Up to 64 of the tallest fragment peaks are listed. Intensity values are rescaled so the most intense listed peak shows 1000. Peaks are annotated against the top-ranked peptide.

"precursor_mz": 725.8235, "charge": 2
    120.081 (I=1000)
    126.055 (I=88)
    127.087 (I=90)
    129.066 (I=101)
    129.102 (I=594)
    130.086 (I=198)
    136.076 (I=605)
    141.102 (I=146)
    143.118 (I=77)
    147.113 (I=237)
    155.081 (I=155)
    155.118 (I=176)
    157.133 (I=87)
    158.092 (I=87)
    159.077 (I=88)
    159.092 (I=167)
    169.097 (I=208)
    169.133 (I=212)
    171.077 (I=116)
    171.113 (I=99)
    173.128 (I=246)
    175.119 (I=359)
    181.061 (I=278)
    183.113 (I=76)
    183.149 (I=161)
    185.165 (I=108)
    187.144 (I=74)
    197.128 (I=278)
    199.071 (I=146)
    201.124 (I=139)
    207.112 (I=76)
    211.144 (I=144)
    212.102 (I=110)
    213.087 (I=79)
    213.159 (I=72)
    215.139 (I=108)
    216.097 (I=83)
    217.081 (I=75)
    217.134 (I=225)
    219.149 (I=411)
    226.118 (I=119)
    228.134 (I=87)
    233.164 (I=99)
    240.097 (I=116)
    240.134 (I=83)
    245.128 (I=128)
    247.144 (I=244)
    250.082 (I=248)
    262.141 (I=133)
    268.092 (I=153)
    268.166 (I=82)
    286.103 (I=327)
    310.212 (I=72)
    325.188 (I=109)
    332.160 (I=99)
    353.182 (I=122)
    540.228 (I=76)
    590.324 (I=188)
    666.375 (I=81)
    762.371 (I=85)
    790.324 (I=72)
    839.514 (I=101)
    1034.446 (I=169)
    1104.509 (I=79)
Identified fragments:
- y1 +K, 147.113
- y2 +D, 262.141
- y4 +YD, 540.228
- y6 +SY, 790.324
- y8 +PF, 1034.446
- b2 +ES, 217.081
- y1-H2O, 129.102
- y1-NH3, 130.086
- b2-H2O, 199.071
- b3-H2O, 286.103
- internal PFS, 332.160
- imm F, 120.081
- imm Y, 136.076
Top hit: ESSIPFSYYDDK [99%]
Elemental formula: C66H91N13O24
Calculated monoisotopic mass: 1449.6300 Da
Matched intensity: 34%
Cleavages seen: 6 of 11
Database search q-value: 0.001
Stretches of unproven order: E1-S2, S3-I4, P5-F6, S7-Y8, Y9-D10

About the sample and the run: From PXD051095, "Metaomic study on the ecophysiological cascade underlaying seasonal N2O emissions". Conditions of this sample: organism: wastewater treatment plant microbial community; extract: total protein, tryptic peptides. The digestion used trypsin. The measurements used Q Exactive Plus as the mass spectrometer and HCD for fragmentation.